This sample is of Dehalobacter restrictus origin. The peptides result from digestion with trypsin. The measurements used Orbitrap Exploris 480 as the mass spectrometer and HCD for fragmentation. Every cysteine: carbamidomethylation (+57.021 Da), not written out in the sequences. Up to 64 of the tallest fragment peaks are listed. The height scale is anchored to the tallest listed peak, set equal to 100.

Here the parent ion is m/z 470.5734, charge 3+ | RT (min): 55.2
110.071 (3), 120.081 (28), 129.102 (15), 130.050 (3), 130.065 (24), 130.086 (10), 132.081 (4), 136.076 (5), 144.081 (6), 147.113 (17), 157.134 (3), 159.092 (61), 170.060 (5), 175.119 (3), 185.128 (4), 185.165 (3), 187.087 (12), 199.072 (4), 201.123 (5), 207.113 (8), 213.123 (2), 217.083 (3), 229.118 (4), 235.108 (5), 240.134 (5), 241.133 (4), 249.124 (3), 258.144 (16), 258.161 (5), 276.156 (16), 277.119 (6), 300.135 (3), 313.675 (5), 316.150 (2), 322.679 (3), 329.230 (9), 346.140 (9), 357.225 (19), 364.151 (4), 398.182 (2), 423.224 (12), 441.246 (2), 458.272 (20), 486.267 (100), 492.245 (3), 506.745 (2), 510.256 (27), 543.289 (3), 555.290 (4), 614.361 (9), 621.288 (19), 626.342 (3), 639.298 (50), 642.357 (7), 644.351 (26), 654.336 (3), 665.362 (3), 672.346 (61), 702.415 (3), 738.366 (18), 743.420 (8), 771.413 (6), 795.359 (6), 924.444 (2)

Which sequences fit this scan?
  RTVEWVESFEK (prob. 99%)

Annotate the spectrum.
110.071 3 ?
120.081 28 immonium F
129.102 15 y1-H2O+
130.050 3 ?
130.065 24 ?
130.086 10 y1-NH3+
132.081 4 ?
136.076 5 ?
144.081 6 ?
147.113 17 y1+
157.134 3 ?
159.092 61 immonium W
170.060 5 ?
175.119 3 ?
185.128 4 ?
185.165 3 ?
187.087 12 ?
199.072 4 int. ES-H2O
201.123 5 int. TV
207.113 8 int. SF-CO
213.123 2 ?
217.083 3 int. ES
229.118 4 int. VE
235.108 5 int. SF
240.134 5 ?
241.133 4 b2-NH3+
249.124 3 int. FE-CO
258.144 16 y2-H2O+
258.161 5 ?
276.156 16 y2+
277.119 6 int. FE
300.135 3 ?
313.675 5 ?
316.150 2 int. VES
322.679 3 ?
329.230 9 a3+
346.140 9 int. ESF-H2O
357.225 19 b3+
364.151 4 int. ESF
398.182 2 ?
423.224 12 y3+
441.246 2 ?
458.272 20 a4+
486.267 100 b4+
492.245 3 y4-H2O+
506.745 2 ?
510.256 27 y4+
543.289 3 ?
555.290 4 ?
614.361 9 ?
621.288 19 y5-H2O+
626.342 3 ?
639.298 50 y5+
642.357 7 ?
644.351 26 a5+
654.336 3 b5-H2O+
665.362 3 ?
672.346 61 b5+
702.415 3 ?
738.366 18 y6+
743.420 8 a6+
771.413 6 b6+
795.359 6 ?
924.444 2 y7+